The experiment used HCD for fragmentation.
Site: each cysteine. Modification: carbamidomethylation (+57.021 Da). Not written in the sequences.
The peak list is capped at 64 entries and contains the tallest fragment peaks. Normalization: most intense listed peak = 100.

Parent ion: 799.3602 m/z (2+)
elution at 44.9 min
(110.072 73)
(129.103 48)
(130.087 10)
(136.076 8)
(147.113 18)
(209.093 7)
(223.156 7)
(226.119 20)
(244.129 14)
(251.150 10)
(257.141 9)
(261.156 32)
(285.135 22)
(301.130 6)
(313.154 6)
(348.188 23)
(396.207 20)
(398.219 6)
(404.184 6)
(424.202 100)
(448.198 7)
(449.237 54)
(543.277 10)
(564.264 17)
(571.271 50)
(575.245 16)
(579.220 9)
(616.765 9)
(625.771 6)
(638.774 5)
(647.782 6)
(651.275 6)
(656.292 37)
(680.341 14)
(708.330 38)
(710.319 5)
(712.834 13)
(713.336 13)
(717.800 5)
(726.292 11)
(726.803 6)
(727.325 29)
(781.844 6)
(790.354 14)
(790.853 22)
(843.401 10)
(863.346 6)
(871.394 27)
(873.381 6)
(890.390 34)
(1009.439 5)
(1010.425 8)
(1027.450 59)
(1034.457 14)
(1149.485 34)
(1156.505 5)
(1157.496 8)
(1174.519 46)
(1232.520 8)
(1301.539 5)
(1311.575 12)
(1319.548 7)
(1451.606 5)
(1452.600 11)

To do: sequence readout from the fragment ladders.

With a charge of 2+, the precursor at m/z 799.3602 amounts to 1596.706 Da as a neutral molecule.

y ladder from the C-terminus, baseline water + proton = 19.018:
y1 147.113: +128.095 = K
y2 261.156: +114.043 = N
y3 348.188: +87.032 = S
y4 449.237: +101.049 = T
y5 564.264: +115.027 = D
y6 727.325: +163.061 = Y
y7 890.390: +163.065 = Y
y8 1027.450: +137.060 = H
y9 1174.519: +147.069 = F
y10 1311.575: +137.056 = H
Gap from the last y ion to MH+: 286.14 = a stretch of undetermined residues

From the N-terminus, the b series, with one proton (1.007) as its origin:
b? 424.202: +423.195 = a stretch of undetermined residues
b? 571.271: +147.069 = F
b? 708.330: +137.059 = H
b? 871.394: +163.064 = Y
b? 1034.457: +163.063 = Y
b? 1149.485: +115.028 = D
b? 1451.606: +302.121 = a stretch of undetermined residues
Going from the last b ion to the whole peptide (MH+ minus water): 128.10 = K

Reading, N- to C-terminus: (286.14 Da)HFHYYDTSNK (unresolved stretches are given as masses).

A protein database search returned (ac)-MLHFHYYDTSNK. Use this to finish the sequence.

(ac)-ML weighs 286.135, for the gap of 286.14.
Whole peptide: calculated 1596.703 Da, measured 1596.706.

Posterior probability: 0.99
Labelled peaks:
- Imm-H, 110.072
- y1-H2O, 129.103
- y1-NH3, 130.087
- Imm-Y, 136.076
- y1, 147.113
- int(LH-CO), 223.156
- y2-NH3, 244.129
- int(LH), 251.150
- int(HF-CO), 257.141
- y2, 261.156
- int(HF), 285.135
- int(HY), 301.130
- y3, 348.188
- a3, 396.207
- int(LHF), 398.219
- b3, 424.202
- int(FHY), 448.198
- y4, 449.237
- a4, 543.277
- y5, 564.264
- b4, 571.271
- b8^2, 575.245
- int(HYYD), 579.220
- b9-H2O^2, 616.765
- b9^2, 625.771
- y10-NH3^2, 647.782
- y10^2, 656.292
- b5, 708.330
- y11^2, 712.834
- y11^2 M+1, 713.336
- b11-NH3^2, 717.800
- y6, 727.325
- prec-H2O^2, 790.354
- prec-NH3^2, 790.853
- a6, 843.401
- b6, 871.394
- y7, 890.390
- y8-H2O, 1009.439
- y8-NH3, 1010.425
- y8, 1027.450
- b7, 1034.457
- b8, 1149.485
- y9-H2O, 1156.505
- y9-NH3, 1157.496
- y9, 1174.519
- b9-H2O, 1232.520
- y10, 1311.575
- b10-H2O, 1319.548
- b11, 1451.606